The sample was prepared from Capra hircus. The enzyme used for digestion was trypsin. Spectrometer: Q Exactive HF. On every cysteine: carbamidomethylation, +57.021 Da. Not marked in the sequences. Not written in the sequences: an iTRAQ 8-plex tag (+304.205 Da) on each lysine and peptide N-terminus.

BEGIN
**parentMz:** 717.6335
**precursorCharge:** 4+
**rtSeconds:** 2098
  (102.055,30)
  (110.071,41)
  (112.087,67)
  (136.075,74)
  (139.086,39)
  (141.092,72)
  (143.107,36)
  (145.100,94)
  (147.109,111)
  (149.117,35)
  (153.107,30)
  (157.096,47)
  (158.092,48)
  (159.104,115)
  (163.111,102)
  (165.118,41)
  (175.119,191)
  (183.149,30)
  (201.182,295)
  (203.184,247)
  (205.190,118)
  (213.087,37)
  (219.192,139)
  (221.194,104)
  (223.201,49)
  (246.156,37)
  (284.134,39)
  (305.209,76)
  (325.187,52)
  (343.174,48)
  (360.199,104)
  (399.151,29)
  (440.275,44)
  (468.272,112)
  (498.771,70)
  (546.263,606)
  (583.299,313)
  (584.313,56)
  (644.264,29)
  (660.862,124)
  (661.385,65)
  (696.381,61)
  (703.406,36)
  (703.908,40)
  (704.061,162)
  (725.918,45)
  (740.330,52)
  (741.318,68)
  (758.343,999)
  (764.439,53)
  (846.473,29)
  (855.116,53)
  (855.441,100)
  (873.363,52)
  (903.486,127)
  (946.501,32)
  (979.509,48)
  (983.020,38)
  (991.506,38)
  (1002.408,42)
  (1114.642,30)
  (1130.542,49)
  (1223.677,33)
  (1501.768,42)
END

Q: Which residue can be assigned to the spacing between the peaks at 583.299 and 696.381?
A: The residue matching the gap of 113.082 is leucine or isoleucine (L/I), residue mass 113.084.

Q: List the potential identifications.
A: YDLSGRPLNIKEDPDGENAR
Match probability: 0.99

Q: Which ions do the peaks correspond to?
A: 175.119 [y1], 246.156 [y2], 360.199 [y3], 546.263 [y5], 758.343 [y7], 873.363 [y8], 1002.408 [y9], 468.272 [b1], 583.299 [b2], 696.381 [b3], 498.771 [b6 2+], 660.862 [b9 2+], 704.061 [b13 3+], 158.092 [y1-NH3], 343.174 [y3-NH3], 644.264 [y6-NH3], 740.330 [y7-H2O], 741.318 [y7-NH3], 979.509 [b6-NH3], 440.275 [a1], 213.087 [DP internal], 325.187 [PLN internal], 399.151 [PDGE internal], 102.055 [immonium E], 112.087 [immonium R-NH3], 136.075 [immonium Y], 305.209 [intact tag]

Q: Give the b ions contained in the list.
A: b1, b2, b3, b6, b9 and b13.

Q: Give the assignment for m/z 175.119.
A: The ion y1 accounts for m/z 175.119: the last residue (R), charge 1+.

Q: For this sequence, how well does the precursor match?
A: The m/z calculates to 717.6331, so the error is +0.5 ppm.

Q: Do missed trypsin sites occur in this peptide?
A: 1 in total, after K11.